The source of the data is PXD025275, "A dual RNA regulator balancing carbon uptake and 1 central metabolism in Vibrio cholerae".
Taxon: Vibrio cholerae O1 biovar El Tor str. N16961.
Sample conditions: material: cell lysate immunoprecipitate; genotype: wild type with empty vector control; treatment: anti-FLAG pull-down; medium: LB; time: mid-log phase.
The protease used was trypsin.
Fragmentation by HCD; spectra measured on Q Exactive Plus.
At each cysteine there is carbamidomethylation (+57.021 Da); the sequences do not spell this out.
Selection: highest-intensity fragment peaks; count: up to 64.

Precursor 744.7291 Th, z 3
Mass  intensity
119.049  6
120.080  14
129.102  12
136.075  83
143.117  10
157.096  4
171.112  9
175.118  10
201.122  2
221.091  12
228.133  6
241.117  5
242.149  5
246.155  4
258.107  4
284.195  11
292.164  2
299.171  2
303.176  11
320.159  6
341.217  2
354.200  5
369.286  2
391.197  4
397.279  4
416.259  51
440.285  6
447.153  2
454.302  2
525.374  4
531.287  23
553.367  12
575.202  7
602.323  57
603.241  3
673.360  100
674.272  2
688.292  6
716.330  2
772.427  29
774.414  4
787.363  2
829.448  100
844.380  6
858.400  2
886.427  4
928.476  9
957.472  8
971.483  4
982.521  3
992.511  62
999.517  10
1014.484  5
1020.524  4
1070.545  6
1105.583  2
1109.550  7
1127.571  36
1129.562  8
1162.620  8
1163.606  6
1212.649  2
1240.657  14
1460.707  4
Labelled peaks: 175.118 (y1); 246.155 (y2); 303.176 (y3); 416.259 (y4); 531.287 (y5); 602.323 (y6); 673.360 (y7); 772.427 (y8); 829.448 (y9); 992.511 (y10); 1162.620 (y12); 171.112 (b2); 284.195 (b3); 397.279 (b4); 454.302 (b5); 553.367 (b6); 928.476 (b9); 999.517 (b10); 1070.545 (b11); 1127.571 (b12); 1240.657 (b13); 143.117 (a2); 369.286 (a4); 525.374 (a6); 129.102 (int GV-28); 157.096 (int GV); 221.091 (int YG); 228.133 (int GVA); 242.149 (int AGI); 258.107 (int AAD); 299.171 (int GVAA); 320.159 (int YGV); 341.217 (int GILG); 391.197 (int GIYG); 447.153 (int DMEA); 136.075 (immonium Y)
Possible peptides:
- LGILGVDMEAAGIYGVAADLGAR (confident)
Modifications: none
Monoisotopic mass: 2231.1620 Da
Matched intensity: 85%
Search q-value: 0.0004
Source protein: Purine nucleoside phosphorylase DeoD-type 2 (deoD2, Q9KNB2)
Species: Vibrio cholerae